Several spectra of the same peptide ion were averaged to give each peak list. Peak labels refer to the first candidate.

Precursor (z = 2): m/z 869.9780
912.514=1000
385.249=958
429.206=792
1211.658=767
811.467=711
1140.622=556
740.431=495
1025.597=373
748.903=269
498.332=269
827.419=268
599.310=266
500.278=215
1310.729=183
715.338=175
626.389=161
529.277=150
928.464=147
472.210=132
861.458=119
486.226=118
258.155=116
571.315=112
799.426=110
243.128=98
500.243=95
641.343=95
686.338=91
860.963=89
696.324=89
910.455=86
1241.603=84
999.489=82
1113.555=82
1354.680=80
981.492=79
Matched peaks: y3 +PLR = 385.25, y4 +I = 498.33, y5 +Q = 626.39, y6 +N = 740.43, y7 +A = 811.47, y8 +T = 912.51, y9 +L = 1025.60, y10 +D = 1140.62, y11 +A = 1211.66, y12 +V = 1310.73, y13^2 +W = 748.90, b2 +LE = 243.13, b3 +W = 429.21, b5 +VA = 599.31, b7 +DL = 827.42, b8 +T = 928.46, b11 +ANQ = 1241.60, b12 +I = 1354.68, b6-H2O = 696.32, b8-H2O = 910.46, b9-H2O = 981.49, a5 = 571.32, a7 = 799.43, parent-H2O^2 = 860.96, parent-NH3^2 = 861.46, internal-WVAD = 472.21, internal-EWVA = 486.23
Potential peptides:
  LEWVADLTANQIPLR (prob. 99%)
Chemical formula: C79H127N21O23 | Calculated mass: 1737.9414 Da | Matched intensity: 88% | Backbone bonds with an ion: 11 of 14 | Order not fixed by the main ion series: L1-E2, P13-R15

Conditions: The sample was obtained from Zea mays. The spectra were recorded with CID fragmentation.